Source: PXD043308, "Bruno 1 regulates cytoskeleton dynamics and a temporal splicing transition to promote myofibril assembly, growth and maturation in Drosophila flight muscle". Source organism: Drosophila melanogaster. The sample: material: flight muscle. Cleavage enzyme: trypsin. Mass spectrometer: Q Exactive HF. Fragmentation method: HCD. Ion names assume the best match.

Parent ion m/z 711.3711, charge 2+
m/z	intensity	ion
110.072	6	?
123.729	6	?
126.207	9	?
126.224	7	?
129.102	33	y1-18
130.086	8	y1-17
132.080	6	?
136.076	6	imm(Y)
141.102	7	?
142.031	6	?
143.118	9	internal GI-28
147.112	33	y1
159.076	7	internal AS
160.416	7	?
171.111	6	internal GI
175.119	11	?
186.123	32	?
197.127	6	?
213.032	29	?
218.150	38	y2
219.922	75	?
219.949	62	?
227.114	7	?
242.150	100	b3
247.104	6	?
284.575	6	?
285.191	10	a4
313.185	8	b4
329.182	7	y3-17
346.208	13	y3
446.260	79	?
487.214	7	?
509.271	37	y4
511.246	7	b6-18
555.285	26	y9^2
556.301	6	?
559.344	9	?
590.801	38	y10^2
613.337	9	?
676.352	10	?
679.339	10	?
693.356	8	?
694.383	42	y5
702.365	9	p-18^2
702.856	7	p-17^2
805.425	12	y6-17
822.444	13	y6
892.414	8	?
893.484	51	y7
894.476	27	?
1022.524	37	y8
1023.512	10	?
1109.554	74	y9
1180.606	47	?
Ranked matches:
1) AGIASEAQK(+57.02)YQAK [0.90]
PTMs: carbamidomethylation on K9
Chemical formula: C61H100N18O21
Precursor mass error: -2.4 ppm
Bonds covered: 10 of 12
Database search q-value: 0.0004
Protein match: Aconitate hydratase, mitochondrial (mAcon1, Q9VIE8)
Neutral mass: 1420.728 Da